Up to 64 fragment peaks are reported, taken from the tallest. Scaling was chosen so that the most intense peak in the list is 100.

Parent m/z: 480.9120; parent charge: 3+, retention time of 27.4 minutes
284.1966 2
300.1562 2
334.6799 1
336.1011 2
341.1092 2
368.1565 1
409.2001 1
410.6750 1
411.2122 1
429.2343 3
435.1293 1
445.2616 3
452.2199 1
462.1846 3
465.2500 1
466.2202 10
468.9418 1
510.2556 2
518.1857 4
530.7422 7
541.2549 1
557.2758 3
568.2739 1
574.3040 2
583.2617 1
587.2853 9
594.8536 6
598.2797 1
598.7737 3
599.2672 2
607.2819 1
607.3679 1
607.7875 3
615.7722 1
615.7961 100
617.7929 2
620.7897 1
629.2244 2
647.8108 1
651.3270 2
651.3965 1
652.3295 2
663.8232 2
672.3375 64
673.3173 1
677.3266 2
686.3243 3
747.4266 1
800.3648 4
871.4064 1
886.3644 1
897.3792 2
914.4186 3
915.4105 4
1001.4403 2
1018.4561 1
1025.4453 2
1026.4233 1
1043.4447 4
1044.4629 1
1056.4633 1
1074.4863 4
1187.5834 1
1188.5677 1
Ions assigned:
445.26 → y3
574.30 → y4
409.20 → y6++
466.22 → y7++
530.74 → y8++
587.29 → y9++
615.80 → y10++
672.34 → y11++
557.28 → y4-NH3
686.32 → y5-NH3
800.36 → y6-NH3
1043.44 → y8-NH3
607.28 → y10-NH3++
663.82 → y11-NH3++
284.20 → internal IGL
300.16 → internal GLE
Rank 1: PIGLENNEENRR
Confidence: near certain
Lower-ranked matches: none
Modified residues: none | Chemical formula: C58H97N21O22 | Precursor mass error: +1.7 ppm | Explained intensity: 71% | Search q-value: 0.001

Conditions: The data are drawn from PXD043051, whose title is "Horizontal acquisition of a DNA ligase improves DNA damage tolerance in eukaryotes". Taxonomy: Adineta vaga. Recorded for this sample: material: whole animal soluble protein extract. Cleaved with trypsin. MS instrument: timsTOF Pro.